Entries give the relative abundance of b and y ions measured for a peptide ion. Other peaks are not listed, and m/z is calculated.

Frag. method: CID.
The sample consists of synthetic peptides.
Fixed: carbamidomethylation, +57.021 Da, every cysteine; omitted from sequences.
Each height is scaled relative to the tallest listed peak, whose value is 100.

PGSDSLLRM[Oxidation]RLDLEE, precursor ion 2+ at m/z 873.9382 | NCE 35
277.103 1 y2
357.140 4 b4
390.187 1 y3
444.173 1 b5
461.221 1 y7 2+
487.242 1 b9 2+
505.214 1 y4
539.271 2 y8 2+
557.257 2 b6
565.293 5 b10 2+
618.298 1 y5
621.835 4 b11 2+
652.356 3 y10 2+
670.341 13 b7
679.348 100 b12 2+
695.872 72 y11 2+
735.890 8 b13 2+
753.385 2 y12 2+
774.399 4 y6
796.901 3 y13 2+
800.412 46 b14 2+
825.412 5 y14 2+
826.442 8 b8
921.435 4 y7
973.477 1 b9
1077.536 1 y8
1129.578 1 b10
1190.620 1 y9
1242.662 1 b11
1303.704 1 y10
1357.689 1 b12
1390.736 1 y11
1470.773 1 b13
1505.763 1 y12
1599.816 1 b14

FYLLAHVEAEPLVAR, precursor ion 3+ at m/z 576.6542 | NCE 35
173.116 1 y3 2+
175.119 1 y1
246.156 2 y2
278.184 13 y5 2+
311.139 13 b2
342.706 1 y6 2+
345.224 4 y3
373.205 1 b6 2+
378.224 1 y7 2+
422.739 1 b7 2+
424.223 4 b3
442.745 1 y8 2+
458.309 4 y4
487.261 4 b8 2+
492.280 3 y9 2+
522.779 2 b9 2+
537.307 3 b4
555.361 38 y5
560.809 6 y10 2+
587.301 5 b10 2+
596.328 11 y11 2+
608.344 2 b5
635.827 4 b11 2+
652.870 19 y12 2+
684.404 2 y6
692.369 2 b12 2+
709.412 100 y13 2+
745.403 1 b6
755.441 65 y7
790.943 16 y14 2+
844.472 1 b7
884.484 1 y8
973.514 2 b8
983.552 1 y9
1044.551 2 b9
1173.594 7 b10

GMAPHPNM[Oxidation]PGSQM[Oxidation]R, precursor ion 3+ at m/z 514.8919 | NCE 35
175.119 3 y1
189.069 11 b2
247.613 1 b5 2+
260.106 8 b3
269.126 1 y4 2+
296.139 1 b6 2+
322.154 1 y2
346.163 16 y6 2+
353.160 1 b7 2+
357.159 2 b4
419.681 3 y7 2+
426.678 43 b8 2+
450.213 6 y3
475.205 11 b9 2+
494.218 26 b5
503.715 16 b10 2+
525.229 3 y9 2+
537.245 7 y4
547.231 4 b11 2+
591.271 1 b6
593.758 8 y10 2+
594.266 5 y5
611.261 6 b12 2+
642.285 58 y11 2+
677.803 100 y12 2+
684.778 3 b13 2+
691.319 28 y6
705.314 1 b7
743.323 1 y13 2+
852.349 7 b8
1049.450 1 y9
1093.455 1 b11

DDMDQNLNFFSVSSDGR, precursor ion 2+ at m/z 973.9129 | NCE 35
347.167 5 y3
362.102 1 b3
434.199 11 y4
477.129 4 b4
501.238 1 y9 2+
521.231 94 y5
558.259 1 y10 2+
605.187 6 b5
620.300 26 y6
671.823 1 y12 2+
707.332 100 y7
719.230 8 b6
735.852 7 y13 2+
793.366 8 y14 2+
832.314 39 b7
854.400 73 y8
858.886 5 y15 2+
916.399 2 y16 2+
946.357 16 b8
1001.469 54 y9
1093.426 30 b9
1115.512 88 y10
1228.596 23 y11
1240.494 30 b10
1327.526 7 b11
1342.639 24 y12
1426.594 25 b12
1470.697 5 y13
1513.626 7 b13
1585.724 3 y14
1600.658 2 b14
1715.685 4 b15
1716.765 3 y15
1772.707 1 b16

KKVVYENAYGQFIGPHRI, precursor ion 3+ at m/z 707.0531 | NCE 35
213.135 1 y3 2+
228.171 1 b4 2+
257.197 3 b2
261.661 3 y4 2+
288.203 7 y2
290.172 6 y5 2+
346.714 7 y6 2+
356.266 4 b3
374.224 1 b6 2+
420.248 6 y7 2+
425.262 4 y3
431.245 11 b7 2+
455.334 7 b4
484.277 3 y8 2+
512.788 6 y9 2+
522.315 35 y4
548.295 7 b9 2+
576.806 5 b10 2+
579.336 100 y5
594.320 11 y10 2+
618.397 9 b5
629.838 2 y11 2+
640.835 11 b11 2+
686.860 8 y12 2+
692.420 48 y6
714.370 11 b12 2+
747.440 6 b6
751.381 7 y13 2+
770.912 56 b13 2+
799.422 27 b14 2+
832.913 25 y14 2+
839.489 26 y7
847.949 2 b15 2+
861.483 4 b7
882.447 28 y15 2+
916.478 17 b16 2+
931.981 79 y16 2+
932.520 79 b8
967.547 11 y8
994.529 4 b17 2+
996.029 65 y17 2+
1024.569 20 y9
1095.583 6 b9
1152.605 5 b10
1187.632 5 y10
1258.669 1 y11
1280.663 4 b11
1372.712 1 y12
1427.732 3 b12
1501.755 1 y13
1540.816 2 b13
1597.837 1 b14
1664.818 1 y14
1763.886 1 y15

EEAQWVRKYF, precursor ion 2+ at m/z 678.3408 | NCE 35
259.092 4 b2
329.150 24 y2
330.130 5 b3
449.750 4 y6 2+
450.222 1 b7 2+
457.245 13 y3
458.188 7 b4
514.270 5 b8 2+
549.298 81 y8 2+
595.801 100 b9 2+
613.346 46 y4
613.819 46 y9 2+
644.267 6 b5
712.414 25 y5
743.336 5 b6
898.493 40 y6
899.437 31 b7
1026.552 10 y7
1027.532 37 b8
1097.589 8 y8
1190.595 1 b9
1226.632 1 y9

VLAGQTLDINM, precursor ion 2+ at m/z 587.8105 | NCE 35
213.160 4 b2
264.101 24 y2
284.197 4 b3
341.218 5 b4
377.185 9 y3
469.277 21 b5
492.212 40 y4
570.325 100 b6
605.296 8 y5
683.409 35 b7
706.344 18 y6
798.436 18 b8
834.403 2 y7
891.424 5 y8
911.520 45 b9
962.461 4 y9
1025.563 23 b10
1075.545 1 y10

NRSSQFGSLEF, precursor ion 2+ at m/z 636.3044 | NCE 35
271.151 5 b2
287.141 1 b5 2+
295.129 5 y2
358.183 3 b3
389.186 1 b7 2+
408.213 3 y3
445.215 3 b4
489.244 15 b9 2+
495.245 3 y4
552.266 6 y5
553.765 100 b10 2+
573.274 17 b5
579.283 4 y10 2+
699.335 10 y6
720.342 11 b6
777.364 8 b7
827.393 3 y7
864.396 10 b8
914.425 1 y8
977.480 25 b9
1001.457 7 y9
1106.522 11 b10
1157.559 1 y10